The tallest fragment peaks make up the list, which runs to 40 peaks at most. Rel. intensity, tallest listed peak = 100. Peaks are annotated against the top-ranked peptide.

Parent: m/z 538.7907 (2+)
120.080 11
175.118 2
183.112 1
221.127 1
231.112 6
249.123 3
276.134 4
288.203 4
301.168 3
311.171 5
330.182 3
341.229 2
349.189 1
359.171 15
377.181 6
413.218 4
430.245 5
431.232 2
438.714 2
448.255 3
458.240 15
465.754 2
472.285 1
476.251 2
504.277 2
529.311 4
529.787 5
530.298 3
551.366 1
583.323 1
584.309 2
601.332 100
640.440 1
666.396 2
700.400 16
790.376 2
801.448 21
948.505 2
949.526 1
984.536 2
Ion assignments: 175.118: y(1); 288.203: y(2); 504.277: y(4); 601.332: y(5); 301.168: y(5)(2+); 700.400: y(6); 801.448: y(7); 948.505: y(8); 276.134: b(3); 377.181: b(4); 476.251: b(5); 583.323: y(5)-18; 584.309: y(5)-17; 465.754: y(8)-18(2+); 359.171: b(4)-18; 458.240: b(5)-18; 349.189: a(4); 448.255: a(5); 529.787: p-18(2+); 221.127: int(FT-28); 231.112: int(FT-18); 249.123: int(FT); 120.080: imm(F)
Candidate: GAFTVPSELR (very strong)
Modified residues: none; Precursor error: +0.6 ppm; Backbone bonds with an ion: 7 of 9; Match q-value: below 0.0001; Protein: Uncharacterized protein (FEAC_04950, A0A0D8FYR8); Position in protein: 191-200; Organism: Ferrimicrobium acidiphilum
Another precursor seems to contribute: RIAPLDSANDDIWK (3+, m/z 538.61): 341.229: b(3); 551.366: b(5); 666.396: b(6); 790.376: y(6)

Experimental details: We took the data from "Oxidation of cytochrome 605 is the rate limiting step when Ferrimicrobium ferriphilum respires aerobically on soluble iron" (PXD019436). The biological source of the sample is Ferrimicrobium acidiphilum DSM 19497. The digest was prepared with trypsin. These are HCD spectra acquired on Orbitrap Fusion.